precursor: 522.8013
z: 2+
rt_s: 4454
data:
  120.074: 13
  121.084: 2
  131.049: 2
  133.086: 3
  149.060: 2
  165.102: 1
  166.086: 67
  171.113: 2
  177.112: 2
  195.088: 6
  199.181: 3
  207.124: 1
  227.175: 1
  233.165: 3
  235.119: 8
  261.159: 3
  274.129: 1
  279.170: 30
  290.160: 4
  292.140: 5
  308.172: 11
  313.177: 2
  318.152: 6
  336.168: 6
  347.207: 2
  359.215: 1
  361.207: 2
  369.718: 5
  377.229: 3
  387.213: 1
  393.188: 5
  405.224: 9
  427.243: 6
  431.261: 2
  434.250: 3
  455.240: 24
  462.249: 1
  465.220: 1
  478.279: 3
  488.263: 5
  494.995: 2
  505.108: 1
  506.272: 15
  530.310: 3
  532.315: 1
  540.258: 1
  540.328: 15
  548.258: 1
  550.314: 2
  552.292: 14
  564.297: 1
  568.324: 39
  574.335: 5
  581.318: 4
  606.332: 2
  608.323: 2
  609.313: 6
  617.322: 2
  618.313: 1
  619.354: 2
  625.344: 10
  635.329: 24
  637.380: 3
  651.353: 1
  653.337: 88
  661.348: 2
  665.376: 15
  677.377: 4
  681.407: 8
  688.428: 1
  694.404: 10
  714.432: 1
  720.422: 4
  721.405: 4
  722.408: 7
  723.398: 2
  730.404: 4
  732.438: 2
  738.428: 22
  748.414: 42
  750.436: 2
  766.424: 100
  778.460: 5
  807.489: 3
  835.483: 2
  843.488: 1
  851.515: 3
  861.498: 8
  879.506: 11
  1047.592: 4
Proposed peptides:
  TPHGLFILF	0.99
Modified residues: none
Monoisotopic mass: 1043.5804 Da
Cleavages seen: 6 of 8
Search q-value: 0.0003
From protein: Polypyrimidine tract-binding protein 3 (PTBP3, O95758)
Protein positions: 371-379
Species: Homo sapiens
Matched peaks: 166.086: y1, 279.170: y2, 336.168: b3, 393.188: b4, 506.272: b5, 653.337: b6, 766.424: b7, 879.506: b8, 261.159: y2-H2O, 318.152: b3-H2O, 488.263: b5-H2O, 635.329: b6-H2O, 748.414: b7-H2O, 861.498: b8-H2O, 171.113: a2, 308.172: a3, 478.279: a5, 625.344: a6, 738.428: a7, 851.515: a8, 195.088: HG internal, 199.181: IL-CO internal, 207.124: PH-CO internal, 227.175: IL internal, 235.119: PH internal, 292.140: PHG internal, 405.224: PHGL internal, 455.240: HGLF internal, 552.292: PHGLF internal, 665.376: PHGLFI internal

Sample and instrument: Sample organism: Homo sapiens. Sample details: strain: C1R.B*35:01; material: B-lymphoblastoid cells; genotype: transfected with HLA-B*35:01; treatment: uninfected; extract: HLA class I peptides immunopurified with W6/32 antibody; fraction: pool 8. Which protease was used? None; the peptides were measured undigested. Note that the instrument was Q Exactive.